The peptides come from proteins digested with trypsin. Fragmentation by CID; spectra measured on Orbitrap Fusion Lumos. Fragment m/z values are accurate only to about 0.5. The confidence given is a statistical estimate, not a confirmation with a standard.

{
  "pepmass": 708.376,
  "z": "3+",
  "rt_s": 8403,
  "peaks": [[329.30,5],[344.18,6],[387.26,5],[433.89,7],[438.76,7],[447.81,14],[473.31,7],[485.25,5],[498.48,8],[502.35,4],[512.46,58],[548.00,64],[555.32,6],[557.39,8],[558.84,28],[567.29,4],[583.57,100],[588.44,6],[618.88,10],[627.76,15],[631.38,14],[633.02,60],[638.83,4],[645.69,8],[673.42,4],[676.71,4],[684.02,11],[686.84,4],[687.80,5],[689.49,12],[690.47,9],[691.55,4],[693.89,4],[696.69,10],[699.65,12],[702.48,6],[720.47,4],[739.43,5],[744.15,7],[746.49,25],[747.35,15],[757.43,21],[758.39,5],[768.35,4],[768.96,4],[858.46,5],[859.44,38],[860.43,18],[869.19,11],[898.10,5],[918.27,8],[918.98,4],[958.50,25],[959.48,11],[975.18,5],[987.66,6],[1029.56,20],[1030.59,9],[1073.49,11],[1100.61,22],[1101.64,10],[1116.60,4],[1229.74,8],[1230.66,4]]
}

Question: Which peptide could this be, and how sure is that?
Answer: [TMT6plex]-VPETTHEAAVIDEDVLR - secure

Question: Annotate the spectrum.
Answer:
m/z 583.57: b9²⁺
m/z 548.00: b8²⁺
m/z 633.02: b10²⁺
m/z 512.46: b7²⁺
m/z 859.44: y7
m/z 958.50: y8
m/z 746.49: y6
m/z 1100.61: y10
m/z 757.43: b5
m/z 1029.56: y9
m/z 860.43: y7 isotope
m/z 747.35: y6 isotope
m/z 631.38: y5
m/z 447.81: b6²⁺
m/z 689.49: b11²⁺
m/z 869.19: b14²⁺
m/z 684.02: y12²⁺
m/z 959.48: y8 isotope
m/z 1101.64: y10 isotope
m/z 1030.59: y9 isotope
m/z 1229.74: y11
m/z 555.32: b3
m/z 739.43: b5-H2O
m/z 975.18: b16²⁺
m/z 387.26: y3
m/z 329.30: b1
m/z 898.10: y16²⁺
m/z 485.25: y4-NH3
m/z 758.39: b5 isotope
m/z 502.35: y4
m/z 1230.66: y11 isotope

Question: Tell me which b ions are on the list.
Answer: b1, b3, b5, b6, b7, b8, b9, b10, b11, b14 and b16.

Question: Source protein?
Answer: RING-type E3 ubiquitin-protein ligase PPIL2 (Ppil2, A6JSN3), residues 256 to 272; it is shared, with other genes numbering 2.

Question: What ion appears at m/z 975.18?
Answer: m/z 975.18 represents b16²⁺, namely the first 16 residues (VPETTHEAAVIDEDVL), charge 2+.

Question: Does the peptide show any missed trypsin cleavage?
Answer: None.